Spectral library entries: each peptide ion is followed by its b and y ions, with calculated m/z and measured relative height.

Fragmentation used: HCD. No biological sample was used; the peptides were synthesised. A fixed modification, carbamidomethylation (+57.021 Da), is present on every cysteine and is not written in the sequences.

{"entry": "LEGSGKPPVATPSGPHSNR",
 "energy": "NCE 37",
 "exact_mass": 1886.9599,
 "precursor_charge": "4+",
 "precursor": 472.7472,
 "x": [175.119,243.134,257.130,289.162,305.656,318.158,334.167,376.194,377.683,407.211,426.210,439.562,476.733,512.252,513.253,561.786,610.306,610.313,658.839,667.327,754.359,851.412,952.460,1023.497,1122.565,1219.618],
 "rel": [24,30,8,5,11,4,13,21,11,11,64,16,13,6,16,5,30,30,56,19,30,100,16,29,8,6],
 "annotation": ["y1","b2","y4^2","y2","y5^2","y9^3","y6^2","y3","y7^2","y12^3","y8^2","y13^3","y9^2","y10^2","y4","y11^2","y5","y12^2","y13^2","y6","y7","y8","y9","y10","y11","y12"]}

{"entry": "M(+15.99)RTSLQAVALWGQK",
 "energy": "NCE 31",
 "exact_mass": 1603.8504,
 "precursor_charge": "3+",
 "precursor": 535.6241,
 "x": [147.113,246.615,275.171,303.157,316.182,332.193,351.700,367.187,401.235,402.705,452.239,487.758,492.223,518.272,605.308,631.356,637.340,665.850,702.393,733.366,801.462,804.403,872.499,903.472,974.509,1000.557,1087.593],
 "rel": [12,2,4,7,2,26,1,36,4,37,11,6,21,43,51,38,1,1,100,35,30,57,34,5,7,3,3],
 "annotation": ["y1","b4^2","y2","b5^2","y5^2","y3","y6^2","b6^2","y7^2","b7^2","b8^2","b9^2","b4","y4","b5","y5","b11^2","b12^2","y6","b6","y7","b7","y8","b8","b9","y9","b10"]}

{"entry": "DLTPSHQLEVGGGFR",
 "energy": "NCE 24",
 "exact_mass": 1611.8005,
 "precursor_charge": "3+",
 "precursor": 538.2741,
 "x": [175.119,229.118,247.130,296.664,330.166,379.209,436.230,446.730,481.756,493.252,511.251,550.286,560.785,589.296,592.320,593.802,642.328,692.852,721.363,779.368,834.447,892.452,962.505,1021.495,1120.563,1186.596],
 "rel": [1,33,1,6,18,2,8,3,1,35,4,9,1,1,19,7,100,74,9,1,4,3,3,9,1,1],
 "annotation": ["y1","b2","y5^2","y6^2","b3","y3","y4","b8^2","y9^2","y5","b9^2","y10^2","b10^2","b11^2","y6","y11^2","y12^2","y13^2","y7","b7","y8","b8","y9","b9","b10","y11"]}

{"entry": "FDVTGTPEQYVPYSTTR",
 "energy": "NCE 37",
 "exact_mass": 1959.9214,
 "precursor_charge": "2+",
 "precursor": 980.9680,
 "x": [175.119,263.103,276.167,362.171,377.214,463.219,464.246,520.240,627.310,724.362,823.431,986.494,1114.553,1243.595,1340.648,1441.696,1498.717,1599.765],
 "rel": [13,34,4,6,4,3,7,2,4,100,21,19,19,7,75,3,9,4],
 "annotation": ["y1","b2","y2","b3","y3","b4","y4","b5","y5","y6","y7","y8","y9","y10","y11","y12","y13","y14"]}

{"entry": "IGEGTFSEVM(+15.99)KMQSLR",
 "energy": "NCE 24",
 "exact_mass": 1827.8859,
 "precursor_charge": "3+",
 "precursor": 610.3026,
 "x": [171.113,175.119,300.155,357.177,375.235,455.236,458.225,503.294,504.770,569.291,605.293,612.807,634.334,686.342,736.865,765.376,829.897,858.408,909.464,920.436],
 "rel": [15,2,6,1,1,2,1,1,3,3,3,10,1,14,8,36,36,100,1,1],
 "annotation": ["b2","y1","b3","b4","y3","y7^2","b5","y4","y8^2","y9^2","b6","y10^2","y5","y11^2","y12^2","y13^2","y14^2","y15^2","y7","b9"]}

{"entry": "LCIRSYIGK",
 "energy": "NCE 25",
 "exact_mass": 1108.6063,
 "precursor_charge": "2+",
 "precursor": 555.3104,
 "x": [147.113,204.134,274.122,317.218,397.205,418.753,498.768,543.307,567.314,630.339,723.415,793.403,836.499,906.487,963.508,996.530],
 "rel": [64,90,19,18,7,4,26,9,4,3,9,42,33,100,52,7],
 "annotation": ["y1","y2","b2","y3","b6^2","y7^2","y8^2","b4","y5","b5","y6","b6","y7","b7","b8","y8"]}

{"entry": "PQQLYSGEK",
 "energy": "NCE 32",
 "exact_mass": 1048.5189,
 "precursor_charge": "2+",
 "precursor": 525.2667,
 "x": [147.113,226.119,276.155,333.177,354.177,420.209,467.261,476.740,583.272,630.325,696.356,824.415,903.421,952.473],
 "rel": [39,97,4,10,34,35,13,7,38,8,48,100,6,47],
 "annotation": ["y1","b2","y2","y3","b3","y4","b4","y8^2","y5","b5","y6","y7","b8","y8"]}